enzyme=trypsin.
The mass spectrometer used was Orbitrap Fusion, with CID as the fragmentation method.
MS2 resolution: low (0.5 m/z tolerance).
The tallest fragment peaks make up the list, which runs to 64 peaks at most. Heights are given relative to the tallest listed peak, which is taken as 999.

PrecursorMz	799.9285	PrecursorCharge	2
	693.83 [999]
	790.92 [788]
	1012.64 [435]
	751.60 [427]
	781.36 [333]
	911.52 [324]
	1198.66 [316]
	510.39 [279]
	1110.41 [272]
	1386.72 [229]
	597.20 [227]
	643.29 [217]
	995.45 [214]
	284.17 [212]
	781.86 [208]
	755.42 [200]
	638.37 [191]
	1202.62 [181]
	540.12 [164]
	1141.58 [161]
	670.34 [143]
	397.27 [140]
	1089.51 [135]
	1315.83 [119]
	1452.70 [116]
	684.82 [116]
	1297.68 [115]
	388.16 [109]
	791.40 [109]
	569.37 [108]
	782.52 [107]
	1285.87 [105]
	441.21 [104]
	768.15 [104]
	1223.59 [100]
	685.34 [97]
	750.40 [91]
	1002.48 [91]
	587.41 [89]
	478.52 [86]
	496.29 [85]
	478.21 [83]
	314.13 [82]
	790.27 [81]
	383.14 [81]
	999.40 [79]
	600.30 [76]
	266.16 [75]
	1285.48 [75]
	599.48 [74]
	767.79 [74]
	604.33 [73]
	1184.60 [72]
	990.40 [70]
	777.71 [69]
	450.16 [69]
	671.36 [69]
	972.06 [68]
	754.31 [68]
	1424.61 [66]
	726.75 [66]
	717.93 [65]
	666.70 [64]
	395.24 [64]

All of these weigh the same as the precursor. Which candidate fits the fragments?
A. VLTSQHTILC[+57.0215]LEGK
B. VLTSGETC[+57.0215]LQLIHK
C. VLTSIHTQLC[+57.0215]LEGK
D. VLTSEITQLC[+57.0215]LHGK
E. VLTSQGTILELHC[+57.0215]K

B
Looking at matched b and y ions, we get 13 for A, 22 for B, 11 for C, 11 for D and 10 for E.

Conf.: secure, 99%
Interpreted peaks: y2-H2O at 266.16; y2 at 284.17; b3 at 314.13; b4-H2O at 383.14; y3 at 397.27; b5-NH3 at 441.21; y4 at 510.39; b6-H2O at 569.37; b6 at 587.41; y10++ at 600.30; y5 at 638.37; y11++ at 643.29; b7-H2O at 670.34; y12-H2O++ at 684.82; y12++ at 693.83; b13-H2O++ at 717.93; y13++ at 750.40; y6 at 751.60; prec-H2O++ at 790.92; y7 at 911.52; y8-NH3 at 995.45; y8 at 1012.64; b10 at 1089.51; y9 at 1141.58; b11-H2O at 1184.60; y10 at 1198.66; b11 at 1202.62; b12-H2O at 1297.68; b12 at 1315.83; y12 at 1386.72; b13 at 1452.70